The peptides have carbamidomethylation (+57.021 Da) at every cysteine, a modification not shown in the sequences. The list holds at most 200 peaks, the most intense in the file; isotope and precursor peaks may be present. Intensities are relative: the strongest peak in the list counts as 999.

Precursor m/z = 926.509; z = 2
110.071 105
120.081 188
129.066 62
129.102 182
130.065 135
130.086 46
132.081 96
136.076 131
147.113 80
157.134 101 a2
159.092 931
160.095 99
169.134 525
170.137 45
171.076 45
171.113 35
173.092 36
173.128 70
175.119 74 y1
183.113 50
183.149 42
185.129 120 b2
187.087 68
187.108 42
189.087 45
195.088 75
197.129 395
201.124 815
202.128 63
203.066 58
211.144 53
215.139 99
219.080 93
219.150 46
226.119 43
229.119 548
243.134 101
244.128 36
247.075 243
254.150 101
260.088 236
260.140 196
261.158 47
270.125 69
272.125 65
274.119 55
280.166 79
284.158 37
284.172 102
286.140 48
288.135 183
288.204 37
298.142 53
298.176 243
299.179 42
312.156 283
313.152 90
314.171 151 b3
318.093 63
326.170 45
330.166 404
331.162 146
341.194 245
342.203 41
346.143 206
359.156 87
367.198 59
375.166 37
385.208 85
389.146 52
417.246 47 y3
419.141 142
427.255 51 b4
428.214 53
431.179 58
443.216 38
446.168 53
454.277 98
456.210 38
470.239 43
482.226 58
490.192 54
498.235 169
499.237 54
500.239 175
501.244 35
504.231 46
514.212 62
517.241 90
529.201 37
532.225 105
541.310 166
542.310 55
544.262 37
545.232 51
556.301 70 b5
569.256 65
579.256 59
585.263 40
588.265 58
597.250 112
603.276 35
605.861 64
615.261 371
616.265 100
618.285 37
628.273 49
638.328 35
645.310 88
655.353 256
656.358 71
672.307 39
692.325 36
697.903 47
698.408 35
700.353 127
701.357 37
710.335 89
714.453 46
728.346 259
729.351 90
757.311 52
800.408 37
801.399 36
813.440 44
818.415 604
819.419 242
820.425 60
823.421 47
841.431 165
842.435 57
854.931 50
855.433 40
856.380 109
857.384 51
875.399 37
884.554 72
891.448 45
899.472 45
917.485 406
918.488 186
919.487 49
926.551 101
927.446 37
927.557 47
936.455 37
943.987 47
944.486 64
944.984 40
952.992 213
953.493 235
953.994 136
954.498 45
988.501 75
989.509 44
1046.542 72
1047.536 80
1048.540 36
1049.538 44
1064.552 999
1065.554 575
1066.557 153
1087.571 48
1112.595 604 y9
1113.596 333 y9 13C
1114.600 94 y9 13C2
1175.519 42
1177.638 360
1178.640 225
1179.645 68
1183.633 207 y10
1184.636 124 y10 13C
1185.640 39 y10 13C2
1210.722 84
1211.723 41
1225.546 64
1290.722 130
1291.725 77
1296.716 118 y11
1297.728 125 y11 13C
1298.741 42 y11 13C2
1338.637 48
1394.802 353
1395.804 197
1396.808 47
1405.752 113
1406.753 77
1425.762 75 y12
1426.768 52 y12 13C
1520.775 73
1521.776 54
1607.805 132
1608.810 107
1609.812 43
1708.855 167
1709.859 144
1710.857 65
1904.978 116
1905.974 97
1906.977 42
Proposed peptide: ALEIELAPQVIEELER (confidence 90%)
Chemical formula: C82H138N20O28
Calculated mass: 1850.9989 Da
Backbone bonds with an ion: 8 of 15
Probably co-isolated: DLTWSDGVPVTSDDLIFVYNSIGHK [z=3] - y1 = 147.113, b2 = 229.119, y2 = 284.172, b3 = 330.166, y3 = 341.194, y4 = 454.277, y5 = 541.310, b5 = 603.276, y6 = 655.353, y7 = 818.415, y8 = 917.485, y9 = 1064.552, y10 = 1177.638, y11 = 1290.722, y12 = 1405.752, y13 = 1520.775, y14 = 1607.805, y15 = 1708.855, y17 = 1904.978

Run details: Digestion: trypsin. Instrument: Orbitrap Exploris 480, HCD.